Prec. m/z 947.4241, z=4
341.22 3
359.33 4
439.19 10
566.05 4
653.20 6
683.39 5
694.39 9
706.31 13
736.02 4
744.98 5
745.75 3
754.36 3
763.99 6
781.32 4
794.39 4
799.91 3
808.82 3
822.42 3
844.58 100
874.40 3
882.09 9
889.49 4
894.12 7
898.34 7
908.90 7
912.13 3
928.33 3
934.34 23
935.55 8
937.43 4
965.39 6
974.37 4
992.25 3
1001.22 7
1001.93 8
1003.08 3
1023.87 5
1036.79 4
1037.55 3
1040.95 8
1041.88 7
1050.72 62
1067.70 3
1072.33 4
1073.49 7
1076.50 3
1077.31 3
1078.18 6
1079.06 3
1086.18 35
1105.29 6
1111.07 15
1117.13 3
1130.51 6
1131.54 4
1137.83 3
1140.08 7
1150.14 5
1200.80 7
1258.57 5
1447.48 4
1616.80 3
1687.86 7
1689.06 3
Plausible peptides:
1) [+229.1629]-EPSYPMPVQETQAPES[+79.9663]PGENSEQALQTLS[+79.9663]PR [favoured, 80%]
2) [+229.1629]-EPSYPMPVQETQAPESPGENS[+79.9663]EQALQTLS[+79.9663]PR [outside chance, 20%]
The doubt is over which residue is modified.
Protein: Mitochondrial antiviral-signaling protein (MAVS, Q7Z434) | Protein's organism: Homo sapiens | Precursor neutral mass: 3785.667 Da
Ions assigned for the first candidate:
y3-H3PO4 341.22
b1 359.33
y3 439.19
y5 653.20
y6-H3PO4 683.39
b10²⁺ 694.39
b4 706.31
y6 781.32
b13²⁺ 844.58
b6 934.34
y16²⁺ 937.43
y8 965.39
b16²⁺ or b17-H3PO4²⁺ 1040.95
y18²⁺ 1050.72
y9-NH3 1076.50
y19²⁺ 1086.18
b8 1130.51
b8+i 1131.54
y20²⁺ 1150.14
b9 1258.57
b12 1616.80
b13 1687.86
b13+i 1689.06

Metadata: The sample under study is from Homo sapiens. Sample conditions: strain: HEK293T; material: cells; extract: phosphopeptide enrichment (Fe-NTA); fraction: 3. Digestion protease: trypsin. Recorded with CID fragmentation (instrument: Orbitrap Fusion Lumos). Fragment masses are of low resolution, good to about 0.5 m/z.